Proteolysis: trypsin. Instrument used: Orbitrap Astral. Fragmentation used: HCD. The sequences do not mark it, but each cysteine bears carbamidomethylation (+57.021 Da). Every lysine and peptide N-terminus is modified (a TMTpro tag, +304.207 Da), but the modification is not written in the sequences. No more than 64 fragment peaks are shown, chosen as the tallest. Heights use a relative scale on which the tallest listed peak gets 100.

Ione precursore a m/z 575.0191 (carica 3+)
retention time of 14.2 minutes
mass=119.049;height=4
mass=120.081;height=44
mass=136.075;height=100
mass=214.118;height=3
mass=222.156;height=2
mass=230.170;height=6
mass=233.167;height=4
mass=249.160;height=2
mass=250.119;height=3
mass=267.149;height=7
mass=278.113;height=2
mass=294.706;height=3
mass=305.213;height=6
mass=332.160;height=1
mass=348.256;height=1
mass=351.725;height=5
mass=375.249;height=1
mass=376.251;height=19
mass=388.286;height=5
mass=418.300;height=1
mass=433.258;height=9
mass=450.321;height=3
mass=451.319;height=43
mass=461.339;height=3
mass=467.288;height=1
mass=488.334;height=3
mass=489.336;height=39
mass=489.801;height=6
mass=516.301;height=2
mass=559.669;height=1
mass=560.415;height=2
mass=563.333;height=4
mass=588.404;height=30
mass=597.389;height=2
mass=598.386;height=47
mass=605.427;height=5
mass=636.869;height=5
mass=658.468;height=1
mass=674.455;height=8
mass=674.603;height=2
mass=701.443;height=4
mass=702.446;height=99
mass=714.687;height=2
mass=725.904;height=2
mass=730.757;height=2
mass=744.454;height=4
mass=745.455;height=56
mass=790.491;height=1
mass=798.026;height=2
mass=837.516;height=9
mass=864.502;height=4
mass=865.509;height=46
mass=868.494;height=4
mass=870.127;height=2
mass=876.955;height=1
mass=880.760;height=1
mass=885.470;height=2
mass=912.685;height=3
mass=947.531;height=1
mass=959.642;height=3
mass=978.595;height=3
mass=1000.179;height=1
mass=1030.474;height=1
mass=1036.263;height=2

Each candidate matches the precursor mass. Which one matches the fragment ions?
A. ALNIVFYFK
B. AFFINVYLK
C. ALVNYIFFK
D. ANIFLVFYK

ALVNYIFFK, labeled C. Tally of matched b and y ions: 4 for A, 2 for B, 9 for C and 2 for D.

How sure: almost certain
Annotation:
y1: 451.319
y2: 598.386
y3: 745.455
b1: 376.251
b2: 489.336
b3: 588.404
b4: 702.446
b5: 865.509
b6: 978.595
a1: 348.256
a2: 461.339
a4: 674.455
a5: 837.516
internal-VN: 214.118
internal-NY-CO: 250.119
internal-NY: 278.113
immonium F: 120.081
immonium Y: 136.075
whole tag: 305.213